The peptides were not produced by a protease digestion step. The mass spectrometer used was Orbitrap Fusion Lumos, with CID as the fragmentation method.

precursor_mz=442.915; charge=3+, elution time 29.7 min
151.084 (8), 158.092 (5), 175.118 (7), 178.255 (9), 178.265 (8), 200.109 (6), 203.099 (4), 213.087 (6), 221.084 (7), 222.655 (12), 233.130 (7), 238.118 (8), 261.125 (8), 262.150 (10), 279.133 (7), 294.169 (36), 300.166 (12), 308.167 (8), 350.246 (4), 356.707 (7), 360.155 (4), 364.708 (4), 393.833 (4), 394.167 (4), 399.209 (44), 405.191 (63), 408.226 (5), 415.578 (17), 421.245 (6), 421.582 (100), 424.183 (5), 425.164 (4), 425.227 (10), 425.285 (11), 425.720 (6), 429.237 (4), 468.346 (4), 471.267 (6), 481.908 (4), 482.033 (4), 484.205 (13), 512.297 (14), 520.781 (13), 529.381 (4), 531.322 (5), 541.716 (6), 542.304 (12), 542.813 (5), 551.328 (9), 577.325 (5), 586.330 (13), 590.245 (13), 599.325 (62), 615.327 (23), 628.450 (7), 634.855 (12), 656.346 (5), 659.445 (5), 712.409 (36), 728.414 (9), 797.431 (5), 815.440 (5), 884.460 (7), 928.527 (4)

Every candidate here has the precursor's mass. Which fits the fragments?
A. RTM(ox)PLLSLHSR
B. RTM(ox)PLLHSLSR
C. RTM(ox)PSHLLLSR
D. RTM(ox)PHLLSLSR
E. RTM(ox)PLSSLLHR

A, sequence RTM(ox)PLLSLHSR. Looking at matched b and y ions, we get 18 for A, 12 for B, 4 for C, 4 for D and 7 for E.

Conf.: 0.99
Ion assignments:
y1 175.118
y2 262.150
y3 399.209
y3^2 200.109
y4 512.297
y5 599.325
y5^2 300.166
y6 712.409
y6^2 356.707
b3 405.191
b3^2 203.099
b5 615.327
b5^2 308.167
b6 728.414
b6^2 364.708
b7 815.440
b7^2 408.226
b8 928.527
y1-NH3 158.092
b5-CH4SO 551.328
b7-H2O 797.431
p-CH4SO^3 421.582